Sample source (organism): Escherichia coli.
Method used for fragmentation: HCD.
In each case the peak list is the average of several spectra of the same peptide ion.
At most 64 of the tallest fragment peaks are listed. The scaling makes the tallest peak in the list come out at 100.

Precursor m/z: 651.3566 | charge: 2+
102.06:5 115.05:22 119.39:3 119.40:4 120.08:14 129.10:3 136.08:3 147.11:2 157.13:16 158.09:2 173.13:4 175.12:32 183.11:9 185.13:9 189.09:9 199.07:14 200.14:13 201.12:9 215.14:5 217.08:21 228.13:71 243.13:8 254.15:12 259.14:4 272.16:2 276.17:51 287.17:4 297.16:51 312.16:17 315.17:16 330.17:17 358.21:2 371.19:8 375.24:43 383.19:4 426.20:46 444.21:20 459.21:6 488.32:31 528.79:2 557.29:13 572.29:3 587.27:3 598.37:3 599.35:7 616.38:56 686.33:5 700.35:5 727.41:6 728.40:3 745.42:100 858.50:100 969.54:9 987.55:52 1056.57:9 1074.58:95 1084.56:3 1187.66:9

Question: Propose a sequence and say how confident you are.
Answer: (carb)-ALSELEQIVTR
Reliability: 99%

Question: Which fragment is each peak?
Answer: immonium E (102.06), b1 (115.05), y1-NH3 (158.09), internal-LS-CO (173.13), y1 (175.12), internal-LS-H2O (183.11), internal-SE-CO (189.09), internal-SE-H2O (199.07), a2 (200.14), internal-LS (201.12), internal-EL-CO (215.14), internal-SE (217.08), b2 (228.13), internal-EL (243.13), y2-NH3 (259.14), y2 (276.17), a3 (287.17), b3-H2O (297.16), internal-LSE-H2O (312.16), b3 (315.17), internal-LSE (330.17), y3-NH3 (358.21), internal-LEQ (371.19), y3 (375.24), b4-H2O (426.20), b4 (444.21), internal-SELE (459.21), y4 (488.32), y9-H2O++ (528.79), b5 (557.29), y5-H2O (598.37), y5-NH3 (599.35), y5 (616.38), b6 (686.33), y6-H2O (727.41), y6-NH3 (728.40), y6 (745.42), y7 (858.50), y8-H2O (969.54), y8 (987.55), y9-H2O (1056.57), y9 (1074.58), y10 (1187.66)

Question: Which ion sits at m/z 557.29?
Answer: Peak m/z 557.29 -> b5: the first 5 residues (ALSEL), charge 1+.

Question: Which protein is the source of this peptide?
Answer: Exodeoxyribonuclease 7 small subunit (xseB, P0A8G9), residues 14 to 24.